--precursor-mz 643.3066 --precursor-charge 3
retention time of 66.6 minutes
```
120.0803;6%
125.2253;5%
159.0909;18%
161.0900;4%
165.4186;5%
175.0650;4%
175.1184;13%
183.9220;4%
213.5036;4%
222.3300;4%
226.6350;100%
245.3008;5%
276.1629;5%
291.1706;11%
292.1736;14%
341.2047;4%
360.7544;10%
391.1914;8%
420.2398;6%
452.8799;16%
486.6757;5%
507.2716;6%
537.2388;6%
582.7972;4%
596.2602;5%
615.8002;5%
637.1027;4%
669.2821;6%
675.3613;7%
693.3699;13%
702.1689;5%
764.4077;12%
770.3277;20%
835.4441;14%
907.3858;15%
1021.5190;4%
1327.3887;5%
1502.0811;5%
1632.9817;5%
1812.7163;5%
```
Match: [+304.2071]-DSVSAAWHTYDTDR [confident, 99%]
Modified residues: a TMTpro tag on the N-terminus
Elemental formula: C77[13C]7H123N21[15N]2O29
Calculated monoisotopic mass: 1926.9033 Da
Matched intensity: 36%
Bonds covered: 10 of 13
Protein match: Reticulocalbin-3 (Rcn3, Q8BH97)
Position in protein: 116-129
Precursor neutral mass: 1926.898 Da
Fragment annotation: [(159.0909, "imm(W)"), (175.1184, "y_1"), (391.1914, "y_3"), (420.2398, "b_1"), (507.2716, "b_2"), (669.2821, "y_5"), (675.3613, "b_4-H2O"), (693.3699, "b_4"), (764.4077, "b_5"), (770.3277, "y_6"), (835.4441, "b_6"), (907.3858, "y_7"), (1021.5190, "b_7")]

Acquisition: Sample organism: Mus musculus. Sample details: run type: fraction series; material: soleus muscle; fraction: 54. Digestion: trypsin. Measured on Orbitrap Exploris 480 (HCD).